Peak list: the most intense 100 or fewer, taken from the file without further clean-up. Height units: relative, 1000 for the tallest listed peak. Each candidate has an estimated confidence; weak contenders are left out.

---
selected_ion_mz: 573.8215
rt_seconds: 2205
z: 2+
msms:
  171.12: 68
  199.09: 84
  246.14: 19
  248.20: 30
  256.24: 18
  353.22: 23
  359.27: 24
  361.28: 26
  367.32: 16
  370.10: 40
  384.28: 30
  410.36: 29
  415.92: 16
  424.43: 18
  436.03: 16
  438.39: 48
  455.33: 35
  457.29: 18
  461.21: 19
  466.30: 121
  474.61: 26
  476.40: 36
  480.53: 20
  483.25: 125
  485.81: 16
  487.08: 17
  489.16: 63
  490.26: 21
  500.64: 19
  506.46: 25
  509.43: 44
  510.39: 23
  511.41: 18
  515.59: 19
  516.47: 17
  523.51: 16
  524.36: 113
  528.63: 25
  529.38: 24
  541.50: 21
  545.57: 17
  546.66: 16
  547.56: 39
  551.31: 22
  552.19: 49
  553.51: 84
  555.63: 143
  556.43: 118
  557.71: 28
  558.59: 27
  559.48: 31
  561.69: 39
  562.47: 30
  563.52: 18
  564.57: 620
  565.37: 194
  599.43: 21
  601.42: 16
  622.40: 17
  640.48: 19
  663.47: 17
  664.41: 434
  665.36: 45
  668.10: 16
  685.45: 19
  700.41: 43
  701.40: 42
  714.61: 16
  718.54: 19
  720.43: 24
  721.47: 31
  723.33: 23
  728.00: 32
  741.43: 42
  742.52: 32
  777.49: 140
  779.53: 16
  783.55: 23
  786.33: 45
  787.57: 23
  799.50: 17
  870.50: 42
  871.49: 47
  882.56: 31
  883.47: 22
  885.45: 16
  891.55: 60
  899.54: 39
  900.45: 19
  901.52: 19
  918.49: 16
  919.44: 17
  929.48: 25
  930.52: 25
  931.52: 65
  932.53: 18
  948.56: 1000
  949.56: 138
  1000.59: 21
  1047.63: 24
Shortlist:
#1 VVGNLSTDITK - 99%
Theoretical neutral mass: 1145.6292 Da | Error: -0.7 ppm | Share of listed intensity explained: 60% | From protein: GTP cyclohydrolase 1 type 2 homolog (CD630_14570, Q18BX9) | Location: 271-281 | Species: Clostridioides difficile | Observed mass: 1145.628 Da
Labelled peaks: a2 = 171.12 | b2 = 199.09 | y2 = 248.20 | b4-NH3 = 353.22 | y3 = 361.28 | a5 = 455.33 | b5-NH3 = 466.30 | y4 = 476.40 | b5 = 483.25 | y10++ = 524.36 | p-H2O++ = 564.57 | y6 = 664.41 | y6 M+1 = 665.36 | y7 = 777.49 | a9 = 871.49 | b9-NH3 = 882.56 | b9-NH3 M+1 = 883.47 | y8 = 891.55 | b9 = 899.54 | b9 M+1 = 900.45 | y9-NH3 = 931.52 | y9-NH3 M+1 = 932.53 | y9 = 948.56 | y9 M+1 = 949.56 | b10 = 1000.59 | y10 = 1047.63

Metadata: Taxon: Clostridioides difficile 630. Enzymatic digestion was performed using trypsin. Instrument: LTQ Orbitrap Velos, CID. Fragment masses are of low resolution, good to about 0.5 m/z.